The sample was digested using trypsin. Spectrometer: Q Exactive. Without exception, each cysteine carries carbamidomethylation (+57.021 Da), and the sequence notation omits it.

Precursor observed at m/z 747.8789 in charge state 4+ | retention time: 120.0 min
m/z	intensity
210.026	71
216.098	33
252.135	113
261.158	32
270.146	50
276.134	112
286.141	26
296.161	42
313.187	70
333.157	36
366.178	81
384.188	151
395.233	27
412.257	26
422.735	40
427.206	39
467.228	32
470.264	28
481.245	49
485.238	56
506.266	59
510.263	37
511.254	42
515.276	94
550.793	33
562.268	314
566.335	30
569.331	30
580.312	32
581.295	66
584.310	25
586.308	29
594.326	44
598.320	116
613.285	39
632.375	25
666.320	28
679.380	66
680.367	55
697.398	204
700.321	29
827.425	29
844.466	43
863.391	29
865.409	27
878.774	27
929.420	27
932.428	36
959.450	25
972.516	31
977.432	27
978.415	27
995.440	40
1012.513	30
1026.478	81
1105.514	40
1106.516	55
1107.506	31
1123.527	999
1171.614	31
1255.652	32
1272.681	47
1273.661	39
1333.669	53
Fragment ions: 261.158 = y(2) | 511.254 = y(4) | 929.420 = y(7) | 1026.478 = y(8) | 1123.527 = y(9) | 562.268 = y(9)(2+) | 1333.669 = y(11) | 313.187 = b(3) | 412.257 = b(4) | 598.320 = b(6) | 697.398 = b(7) | 844.466 = b(8) | 972.516 = b(9) | 1171.614 = b(12) | 1272.681 = b(13) | 1105.514 = y(9)-H2O | 1106.516 = y(9)-NH3 | 296.161 = b(3)-NH3 | 395.233 = b(4)-NH3 | 510.263 = b(5)-NH3 | 580.312 = b(6)-H2O | 581.295 = b(6)-NH3 | 679.380 = b(7)-H2O | 680.367 = b(7)-NH3 | 827.425 = b(8)-NH3 | 1012.513 = b(10)-NH3 | 1255.652 = b(13)-NH3 | 216.098 = int(TN) | 252.135 = int(ATP-H2O) | 270.146 = int(ATP) | 276.134 = int(FQ) | 286.141 = int(VDA) | 333.157 = int(FQG) | 384.188 = int(PATN) | 427.206 = int(PPTM) | 481.245 = int(PATNP) | 594.326 = int(PATNPI) | 613.285 = int(PPTMW)
Likeliest peptide: QAIVDAVFQGAATPATNPIPPTMWSYNK
Probability correct: 99%
Close rivals: none found
Elemental formula: C136H206N34O40S
Share of listed intensity explained: 77%
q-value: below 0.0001
Order not shown by the fragments: Q1-I3, D5-A6, G10-A12, P14-N17, P18-I19, T22-W24, S25-Y26, N27-K28